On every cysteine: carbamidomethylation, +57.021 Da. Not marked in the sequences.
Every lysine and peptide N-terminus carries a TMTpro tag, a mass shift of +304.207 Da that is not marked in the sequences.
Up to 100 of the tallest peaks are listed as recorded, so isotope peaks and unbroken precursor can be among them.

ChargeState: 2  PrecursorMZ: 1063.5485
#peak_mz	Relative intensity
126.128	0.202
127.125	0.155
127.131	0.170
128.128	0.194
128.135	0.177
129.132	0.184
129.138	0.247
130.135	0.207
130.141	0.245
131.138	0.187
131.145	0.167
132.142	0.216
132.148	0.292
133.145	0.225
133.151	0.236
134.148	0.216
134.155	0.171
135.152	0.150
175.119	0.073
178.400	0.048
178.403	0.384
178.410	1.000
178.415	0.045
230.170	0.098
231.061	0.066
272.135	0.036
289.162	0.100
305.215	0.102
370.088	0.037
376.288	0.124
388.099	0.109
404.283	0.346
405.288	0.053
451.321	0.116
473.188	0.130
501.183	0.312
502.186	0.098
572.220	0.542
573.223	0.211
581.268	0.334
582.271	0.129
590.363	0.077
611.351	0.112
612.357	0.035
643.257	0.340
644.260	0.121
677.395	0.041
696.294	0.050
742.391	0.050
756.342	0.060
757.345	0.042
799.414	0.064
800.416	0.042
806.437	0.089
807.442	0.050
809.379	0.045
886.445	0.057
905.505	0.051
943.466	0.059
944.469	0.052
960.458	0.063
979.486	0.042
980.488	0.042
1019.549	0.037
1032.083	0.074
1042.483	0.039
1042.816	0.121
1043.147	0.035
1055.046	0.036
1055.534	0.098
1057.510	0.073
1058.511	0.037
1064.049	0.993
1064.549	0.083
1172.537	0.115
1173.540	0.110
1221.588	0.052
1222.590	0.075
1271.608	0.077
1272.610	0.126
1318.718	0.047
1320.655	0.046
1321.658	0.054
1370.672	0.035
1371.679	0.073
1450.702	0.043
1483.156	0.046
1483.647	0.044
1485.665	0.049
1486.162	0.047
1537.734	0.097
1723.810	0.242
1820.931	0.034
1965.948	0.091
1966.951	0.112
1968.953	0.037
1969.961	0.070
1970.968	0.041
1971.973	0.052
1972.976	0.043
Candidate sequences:
#1 VWSEVNQAVLDYENR: almost certain, 99%
Calculated mass: 2125.0765 Da; Precursor mass error: +2.8 ppm; Matched intensity: 43%; Cleavages seen: 12 of 14; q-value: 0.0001; Protein: Glucose-induced degradation protein 8 homolog (GID8, Q9NWU2); Residues: 172-186; Species: Homo sapiens; Order taken from the database: A8-V9, Y12-E13
Peak annotations: 175.119 -> y1, 289.162 -> y2, 581.268 -> y4, 696.294 -> y5, 809.379 -> y6, 979.486 -> y8, 1221.588 -> y10, 1320.655 -> y11, 404.283 -> b1, 590.363 -> b2, 677.395 -> b3, 806.437 -> b4, 905.505 -> b5, 1019.549 -> b6, 272.135 -> y2-NH3, 376.288 -> a1, 305.215 -> tag ion, 126.128 -> tag reporter, 127.125 -> tag reporter, 127.131 -> tag reporter, 128.128 -> tag reporter, 128.135 -> tag reporter, 129.132 -> tag reporter, 129.138 -> tag reporter, 130.135 -> tag reporter, 130.141 -> tag reporter, 131.138 -> tag reporter, 131.145 -> tag reporter, 132.142 -> tag reporter, 132.148 -> tag reporter, 133.145 -> tag reporter, 133.151 -> tag reporter, 134.148 -> tag reporter, 134.155 -> tag reporter, 135.152 -> tag reporter, 405.288 -> b1 isotope, 582.271 -> y4 isotope, 807.442 -> b4 isotope, 980.488 -> y8 isotope, 1222.590 -> y10 isotope, 1321.658 -> y11 isotope

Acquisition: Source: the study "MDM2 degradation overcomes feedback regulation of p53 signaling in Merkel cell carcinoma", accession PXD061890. This one is from Homo sapiens. The peptides result from digestion with trypsin. Fragmentation by HCD; spectra measured on Orbitrap Fusion Lumos.